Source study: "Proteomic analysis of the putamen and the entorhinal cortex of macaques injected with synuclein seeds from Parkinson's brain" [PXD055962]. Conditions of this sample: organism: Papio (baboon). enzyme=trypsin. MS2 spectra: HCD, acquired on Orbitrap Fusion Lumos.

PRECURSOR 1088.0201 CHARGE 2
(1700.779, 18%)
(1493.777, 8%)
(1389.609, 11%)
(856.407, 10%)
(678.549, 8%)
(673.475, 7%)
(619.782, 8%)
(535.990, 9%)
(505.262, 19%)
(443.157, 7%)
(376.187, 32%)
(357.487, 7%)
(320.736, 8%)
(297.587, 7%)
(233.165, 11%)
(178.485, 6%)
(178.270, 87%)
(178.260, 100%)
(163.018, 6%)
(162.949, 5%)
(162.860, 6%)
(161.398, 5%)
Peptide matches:
* FIDVPTLC[Carbamidomethyl]EMLSYTPSSSK, 90%
Modified residues: carbamidomethylation on C8
Calculated mass: 2174.0275 Da
Precursor error: -0.9 ppm
Cleavages seen: 5 of 18
Identified fragments:
376.187 b3
505.262 y5
1700.779 y15
1389.609 y12
233.165 a2
856.407 y8